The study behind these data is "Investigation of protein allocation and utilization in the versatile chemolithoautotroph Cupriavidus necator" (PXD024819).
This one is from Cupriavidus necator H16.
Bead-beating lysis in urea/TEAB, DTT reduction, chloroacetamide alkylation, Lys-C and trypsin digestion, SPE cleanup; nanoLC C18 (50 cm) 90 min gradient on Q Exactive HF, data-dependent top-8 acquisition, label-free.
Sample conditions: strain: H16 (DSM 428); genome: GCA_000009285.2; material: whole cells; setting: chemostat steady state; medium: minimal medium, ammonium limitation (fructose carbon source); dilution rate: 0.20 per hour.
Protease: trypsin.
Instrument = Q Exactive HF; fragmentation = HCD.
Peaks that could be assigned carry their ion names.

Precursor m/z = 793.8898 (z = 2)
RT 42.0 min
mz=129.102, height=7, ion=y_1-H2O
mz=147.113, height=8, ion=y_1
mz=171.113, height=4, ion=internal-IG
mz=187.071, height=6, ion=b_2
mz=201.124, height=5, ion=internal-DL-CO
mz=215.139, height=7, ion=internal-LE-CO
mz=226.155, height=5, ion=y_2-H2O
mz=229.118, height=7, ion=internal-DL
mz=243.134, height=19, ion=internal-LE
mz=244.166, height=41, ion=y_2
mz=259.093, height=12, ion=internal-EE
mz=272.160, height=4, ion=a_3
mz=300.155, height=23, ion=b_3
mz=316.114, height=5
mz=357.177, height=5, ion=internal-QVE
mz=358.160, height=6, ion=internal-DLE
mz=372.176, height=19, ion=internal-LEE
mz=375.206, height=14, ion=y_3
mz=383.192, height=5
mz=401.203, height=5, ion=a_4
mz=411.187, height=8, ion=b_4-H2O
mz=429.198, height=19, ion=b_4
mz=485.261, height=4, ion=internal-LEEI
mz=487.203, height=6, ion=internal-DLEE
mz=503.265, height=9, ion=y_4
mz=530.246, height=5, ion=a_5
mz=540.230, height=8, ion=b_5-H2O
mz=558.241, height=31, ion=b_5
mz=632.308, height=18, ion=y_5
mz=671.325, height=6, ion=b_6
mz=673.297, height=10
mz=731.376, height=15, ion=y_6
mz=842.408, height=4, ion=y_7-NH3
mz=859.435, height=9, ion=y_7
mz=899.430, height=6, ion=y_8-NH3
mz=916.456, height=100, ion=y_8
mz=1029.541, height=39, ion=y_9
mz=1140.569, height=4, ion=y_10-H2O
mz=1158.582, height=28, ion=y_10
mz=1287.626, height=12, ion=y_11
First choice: ADLEEIGQVEQMPK, confident
Mods: none
Formula: C67H111N17O25S
Mass error: -0.5 ppm
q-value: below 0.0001
Protein match: Translation initiation factor IF-3 (infC, A0AAE5ZCV1)
Protein positions: 144-157
Protein's organism: Cupriavidus necator
Precursor neutral mass: 1585.765 Da